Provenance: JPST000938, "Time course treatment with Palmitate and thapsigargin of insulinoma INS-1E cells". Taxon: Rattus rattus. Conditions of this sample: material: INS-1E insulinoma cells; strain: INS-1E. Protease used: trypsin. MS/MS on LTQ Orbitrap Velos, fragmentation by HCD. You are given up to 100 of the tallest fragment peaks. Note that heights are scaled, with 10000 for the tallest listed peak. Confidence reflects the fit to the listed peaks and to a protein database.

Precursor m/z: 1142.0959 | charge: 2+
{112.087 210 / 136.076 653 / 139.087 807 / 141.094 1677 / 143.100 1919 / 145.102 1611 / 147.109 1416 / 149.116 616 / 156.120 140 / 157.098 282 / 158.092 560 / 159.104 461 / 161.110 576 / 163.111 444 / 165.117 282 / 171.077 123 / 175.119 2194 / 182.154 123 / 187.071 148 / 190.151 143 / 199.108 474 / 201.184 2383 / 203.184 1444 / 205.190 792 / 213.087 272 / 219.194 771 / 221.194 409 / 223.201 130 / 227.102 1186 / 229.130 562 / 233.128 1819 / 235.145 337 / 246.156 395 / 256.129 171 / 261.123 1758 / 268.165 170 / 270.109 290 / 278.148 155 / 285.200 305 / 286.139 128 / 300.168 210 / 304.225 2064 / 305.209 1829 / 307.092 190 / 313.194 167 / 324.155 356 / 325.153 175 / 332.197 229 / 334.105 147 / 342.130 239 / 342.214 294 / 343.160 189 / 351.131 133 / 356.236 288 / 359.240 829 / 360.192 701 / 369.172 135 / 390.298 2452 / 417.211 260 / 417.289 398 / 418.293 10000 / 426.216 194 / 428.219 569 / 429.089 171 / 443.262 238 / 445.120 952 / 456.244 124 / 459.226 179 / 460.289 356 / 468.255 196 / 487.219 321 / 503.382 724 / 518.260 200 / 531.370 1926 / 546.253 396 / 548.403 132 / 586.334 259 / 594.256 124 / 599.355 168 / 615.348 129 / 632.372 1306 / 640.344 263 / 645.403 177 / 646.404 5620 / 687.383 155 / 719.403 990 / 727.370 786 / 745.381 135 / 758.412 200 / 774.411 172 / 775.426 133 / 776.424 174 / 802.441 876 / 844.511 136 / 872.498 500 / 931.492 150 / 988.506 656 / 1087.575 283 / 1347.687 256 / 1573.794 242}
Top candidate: (itraq8)-LLDPEPYVGEM(ox)STATLAR, probability 0.99
Modifications: an iTRAQ 8-plex tag on the N-terminus and oxidation on M11
Molecular formula: C93[13C]7H163N24[15N]O33S
Error: +0.1 ppm
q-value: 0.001
Precursor neutral mass: 2282.177 Da
Ion assignments: 175.119 y1; 246.156 y2; 359.240 y3; 460.289 y4; 632.372 y6; 719.403 y7; 418.293 b1; 646.404 b3; 872.498 b5; 158.092 y1-17; 229.130 y2-17; 342.214 y3-17; 443.262 y4-17; 615.348 y6-17; 802.441 y8-64; 931.492 y9-64; 988.506 y10-64; 1087.575 y11-64; 1347.687 y13-64; 1573.794 y15-64; 390.298 a1; 503.382 a2; 844.511 a5; 157.098 int VG; 187.071 int GE; 199.108 int PE-28; 213.087 int DP; 227.102 int PE; 233.128 int PY-28; 261.123 int PY; 286.139 int VGE; 324.155 int PEP; 334.105 int GEM(ox); 342.130 int DPE; 360.192 int PYV; 417.211 int PYVG; 487.219 int PEPY; 546.253 int PYVGE; 112.087 imm. R-17; 136.076 imm. Y; 305.209 whole tag; 325.153 int PEP 13C